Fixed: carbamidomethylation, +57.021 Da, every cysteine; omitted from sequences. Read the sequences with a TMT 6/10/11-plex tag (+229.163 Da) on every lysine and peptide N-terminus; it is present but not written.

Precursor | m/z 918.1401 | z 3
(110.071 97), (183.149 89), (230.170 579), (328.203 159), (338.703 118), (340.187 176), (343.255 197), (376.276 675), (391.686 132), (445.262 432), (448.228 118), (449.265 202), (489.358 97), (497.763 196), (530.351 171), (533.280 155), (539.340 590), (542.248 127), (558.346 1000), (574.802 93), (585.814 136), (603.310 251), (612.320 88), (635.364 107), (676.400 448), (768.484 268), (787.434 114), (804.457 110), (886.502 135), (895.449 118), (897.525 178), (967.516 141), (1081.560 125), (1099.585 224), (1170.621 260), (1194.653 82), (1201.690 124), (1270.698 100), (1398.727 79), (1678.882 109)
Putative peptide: SQLPLESDAVECLNYQHYK
Estimated probability: 0.99
Other possibilities: none found
Mods: only the fixed ones; Elemental formula: C116[13C]8H192N28[15N]2O38S; Theoretical neutral mass: 2751.3944 Da; Precursor mass error: +1.5 ppm; Share of listed intensity explained: 70%; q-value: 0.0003; Precursor neutral mass: 2751.398 Da
Fragment ions: {"imm. H": 110.071, "intact tag": 230.170, "y3 2+": 338.703, "internal-PLE": 340.187, "y1": 376.276, "b2": 445.262, "a3": 530.351, "y2": 539.340, "internal-PLESD": 542.248, "b3": 558.346, "y3": 676.400, "b5": 768.484, "y4-NH3": 787.434, "y4": 804.457, "b6": 897.525, "y5": 967.516, "y6": 1081.560, "b8": 1099.585, "b9": 1170.621, "y7": 1194.653, "b11": 1398.727}

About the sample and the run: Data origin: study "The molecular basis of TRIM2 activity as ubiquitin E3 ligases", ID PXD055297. The study covers Homo sapiens and Mus musculus. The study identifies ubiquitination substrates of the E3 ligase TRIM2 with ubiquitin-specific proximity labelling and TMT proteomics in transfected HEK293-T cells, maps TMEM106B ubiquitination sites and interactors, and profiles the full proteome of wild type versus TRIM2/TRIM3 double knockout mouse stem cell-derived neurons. Conditions of this sample: method: TMT isobaric labelling, high pH reversed-phase fractionation, nanoLC-MS/MS DDA; fraction: fraction 11. Protease for the digest: trypsin. MS/MS fragmentation: HCD.